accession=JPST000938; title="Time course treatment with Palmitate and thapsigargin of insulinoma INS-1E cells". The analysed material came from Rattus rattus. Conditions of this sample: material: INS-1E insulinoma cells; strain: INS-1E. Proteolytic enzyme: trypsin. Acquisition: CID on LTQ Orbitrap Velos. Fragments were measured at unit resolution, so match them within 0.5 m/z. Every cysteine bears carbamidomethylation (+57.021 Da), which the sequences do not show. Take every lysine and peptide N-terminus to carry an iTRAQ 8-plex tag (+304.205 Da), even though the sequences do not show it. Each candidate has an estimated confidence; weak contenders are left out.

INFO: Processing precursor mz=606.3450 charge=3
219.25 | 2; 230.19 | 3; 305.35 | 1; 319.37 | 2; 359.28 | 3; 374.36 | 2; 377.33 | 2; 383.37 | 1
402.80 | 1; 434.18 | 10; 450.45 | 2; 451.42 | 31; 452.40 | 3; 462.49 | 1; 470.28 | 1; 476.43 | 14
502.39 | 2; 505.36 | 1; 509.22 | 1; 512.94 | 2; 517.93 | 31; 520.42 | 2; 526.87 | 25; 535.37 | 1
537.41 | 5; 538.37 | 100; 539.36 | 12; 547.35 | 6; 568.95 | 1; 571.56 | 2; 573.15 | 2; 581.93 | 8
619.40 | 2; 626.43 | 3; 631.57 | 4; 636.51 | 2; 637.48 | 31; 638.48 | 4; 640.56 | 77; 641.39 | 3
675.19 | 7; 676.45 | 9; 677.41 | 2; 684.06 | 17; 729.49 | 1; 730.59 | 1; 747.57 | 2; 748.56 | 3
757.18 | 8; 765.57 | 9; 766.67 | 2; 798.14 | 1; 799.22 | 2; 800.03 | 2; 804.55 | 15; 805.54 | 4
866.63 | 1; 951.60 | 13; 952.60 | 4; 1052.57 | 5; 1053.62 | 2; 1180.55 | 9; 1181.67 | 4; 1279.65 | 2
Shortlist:
#1 ELEQFTQVSK (confidence 99%)
Mods: only the fixed ones | Molecular formula: C67[13C]14H133N19[15N]2O25 | Theoretical neutral mass: 1816.0192 Da | Bonds covered: 8 of 9 | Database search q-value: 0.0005 | Protein match: NADH dehydrogenase [ubiquinone] 1 beta subcomplex subunit 10 (Ndufb10, A6HCX0) | Measured neutral mass: 1816.013 Da
Interpreted peaks: 434.18 b1 or y5^2, 451.42 y1, 452.40 y1+i, 476.43 b5^2, 517.93 b6-H2O^2, 526.87 b6^2, 538.37 y2, 539.36 y2+i, 547.35 b2, 581.93 b7-H2O^2, 631.57 b8-H2O^2, 637.48 y3, 638.48 y3+i, 640.56 b8^2, 676.45 b3, 677.41 b3+i, 684.06 b9^2, 747.57 y4-H2O, 748.56 y4-NH3, 765.57 y4, 766.67 y4+i, 804.55 b4, 805.54 b4+i, 951.60 b5, 952.60 b5+i, 1052.57 b6, 1053.62 b6+i, 1180.55 b7, 1181.67 b7+i